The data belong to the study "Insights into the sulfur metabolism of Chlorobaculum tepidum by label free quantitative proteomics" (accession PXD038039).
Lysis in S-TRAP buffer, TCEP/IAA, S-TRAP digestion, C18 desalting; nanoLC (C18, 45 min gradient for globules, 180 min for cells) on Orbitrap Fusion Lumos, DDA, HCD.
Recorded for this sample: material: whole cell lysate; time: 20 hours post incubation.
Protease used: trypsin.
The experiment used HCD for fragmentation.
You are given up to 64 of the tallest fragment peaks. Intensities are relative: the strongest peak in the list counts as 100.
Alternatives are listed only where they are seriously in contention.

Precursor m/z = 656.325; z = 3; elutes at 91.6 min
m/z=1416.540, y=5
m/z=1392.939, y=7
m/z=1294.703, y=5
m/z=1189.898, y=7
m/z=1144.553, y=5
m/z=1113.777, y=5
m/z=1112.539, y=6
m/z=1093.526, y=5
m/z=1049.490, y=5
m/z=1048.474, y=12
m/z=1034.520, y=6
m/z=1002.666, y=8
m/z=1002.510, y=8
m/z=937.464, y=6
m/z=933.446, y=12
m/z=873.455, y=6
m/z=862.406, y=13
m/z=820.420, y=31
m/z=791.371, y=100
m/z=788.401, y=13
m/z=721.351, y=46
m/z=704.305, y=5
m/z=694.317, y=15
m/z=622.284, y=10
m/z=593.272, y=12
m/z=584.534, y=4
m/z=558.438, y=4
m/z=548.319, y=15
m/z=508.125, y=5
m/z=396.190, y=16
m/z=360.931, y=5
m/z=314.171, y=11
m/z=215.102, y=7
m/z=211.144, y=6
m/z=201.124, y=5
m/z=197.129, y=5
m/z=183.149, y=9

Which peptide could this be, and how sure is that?
SGKYDAVVVDAAPTGETMR
P(correct): 0.99

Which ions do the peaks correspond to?
791.371 (y7) | 721.351 (b7) | 820.420 (b8) | 396.190 (y7^2) | 694.317 (y6) | 862.406 (y8) | 593.272 (y5) | 1048.474 (y10) | 933.446 (y9) | 314.171 (VVD internal) | 622.284 (b6) | 215.102 (VD internal) | 1034.520 (b10)

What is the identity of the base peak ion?
m/z 791.371 corresponds to y7, i.e. the last 7 residues (PTGETMR), charge 1+.

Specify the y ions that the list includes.
y5, y6, y7, y8, y9 and y10.